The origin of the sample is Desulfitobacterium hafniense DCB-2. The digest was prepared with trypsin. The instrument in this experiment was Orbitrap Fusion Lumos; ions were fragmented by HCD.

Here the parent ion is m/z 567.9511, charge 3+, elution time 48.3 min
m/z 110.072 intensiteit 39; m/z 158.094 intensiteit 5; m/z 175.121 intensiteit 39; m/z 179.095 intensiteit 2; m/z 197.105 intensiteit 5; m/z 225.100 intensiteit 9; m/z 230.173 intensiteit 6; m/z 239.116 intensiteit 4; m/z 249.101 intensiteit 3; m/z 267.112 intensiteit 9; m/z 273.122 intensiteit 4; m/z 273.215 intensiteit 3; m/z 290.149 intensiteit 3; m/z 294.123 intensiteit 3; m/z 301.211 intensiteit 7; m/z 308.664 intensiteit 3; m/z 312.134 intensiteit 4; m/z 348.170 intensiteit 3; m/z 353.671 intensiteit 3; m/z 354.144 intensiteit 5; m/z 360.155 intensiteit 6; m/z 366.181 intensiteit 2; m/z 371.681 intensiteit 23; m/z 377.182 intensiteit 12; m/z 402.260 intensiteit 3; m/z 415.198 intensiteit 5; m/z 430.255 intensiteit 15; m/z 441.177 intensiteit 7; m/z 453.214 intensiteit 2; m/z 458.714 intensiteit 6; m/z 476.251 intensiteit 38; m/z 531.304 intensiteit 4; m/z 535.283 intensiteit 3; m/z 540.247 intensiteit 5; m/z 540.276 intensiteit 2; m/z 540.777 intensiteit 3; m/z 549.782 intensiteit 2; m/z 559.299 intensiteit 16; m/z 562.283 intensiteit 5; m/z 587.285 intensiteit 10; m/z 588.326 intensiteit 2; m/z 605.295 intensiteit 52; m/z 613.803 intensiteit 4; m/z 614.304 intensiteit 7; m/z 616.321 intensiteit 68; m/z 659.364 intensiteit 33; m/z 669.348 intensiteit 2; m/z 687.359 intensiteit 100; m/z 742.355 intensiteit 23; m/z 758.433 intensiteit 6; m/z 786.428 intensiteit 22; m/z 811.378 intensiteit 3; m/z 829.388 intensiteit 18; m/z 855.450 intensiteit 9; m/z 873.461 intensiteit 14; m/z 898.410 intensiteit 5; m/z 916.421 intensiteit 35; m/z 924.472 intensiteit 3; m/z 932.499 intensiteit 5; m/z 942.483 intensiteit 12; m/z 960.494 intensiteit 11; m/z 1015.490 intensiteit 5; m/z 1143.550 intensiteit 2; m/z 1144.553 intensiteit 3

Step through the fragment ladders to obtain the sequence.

From precursor m/z 567.9511 and charge 3+, the neutral mass comes to 1700.831 Da.

y ladder from the C-terminus, baseline water + proton = 19.018:
y1 175.121: +156.103 = R
y2 290.149: +115.028 = D
y3 377.182: +87.033 = S
y4 476.251: +99.069 = V
y5 605.295: +129.044 = E
y6 742.355: +137.060 = H
y7 829.388: +87.033 = S
y8 916.421: +87.033 = S
y9 1015.490: +99.069 = V
y ion 1143.550: +128.060 = possibly Q, or A + G
Beyond the last y ion, up to the whole peptide (MH+): 558.29 = an unresolved gap

b series, N-terminal residue first, counted from a proton (1.007):
b1 301.211: +300.204 = A with the terminal +229.16
b2 430.255: +129.044 = E
b3 559.299: +129.044 = E
b4 616.321: +57.022 = G
b5 687.359: +71.038 = A
b6 786.428: +99.069 = V
b7 873.461: +87.033 = S
b8 960.494: +87.033 = S

Spectrum assigned to [+229.1629]-AEEGAVSSHEVSDR (calc. 1700.817 Da).

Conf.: very strong
Interpreted peaks:
y1	175.12
y2	290.15
y3	377.18
y4	476.25
y5	605.30
y6	742.36
y6++	371.68
y7	829.39
y7++	415.20
y8	916.42
y8++	458.71
y9	1015.49
y11	1143.55
b1	301.21
b2	430.26
b3	559.30
b4	616.32
b5	687.36
b6	786.43
b7	873.46
b8	960.49
b10++	613.80
y1-NH3	158.09
y2-NH3	273.12
y3-NH3	360.16
y5-H2O	587.29
y7-H2O	811.38
y8-H2O	898.41
b5-H2O	669.35
b7-H2O	855.45
b8-H2O	942.48
b9-H2O++	540.28
a1	273.22
a2	402.26
a3	531.30
a4	588.33
a5	659.36
a6	758.43
a8	932.50
int(SH-CO)	197.11
int(SH)	225.10
int(HE-CO)	239.12
int(HE-H2O)	249.10
int(HE)	267.11
int(SSH-H2O)	294.12
int(SSH)	312.13
int(HEV-H2O)	348.17
int(SHE)	354.14
int(HEV)	366.18
int(SSHE)	441.18
int(SHEV)	453.21
Imm-H	110.07
intact tag	230.17
b9-H2O++ M+1	540.78
y11 M+1	1144.55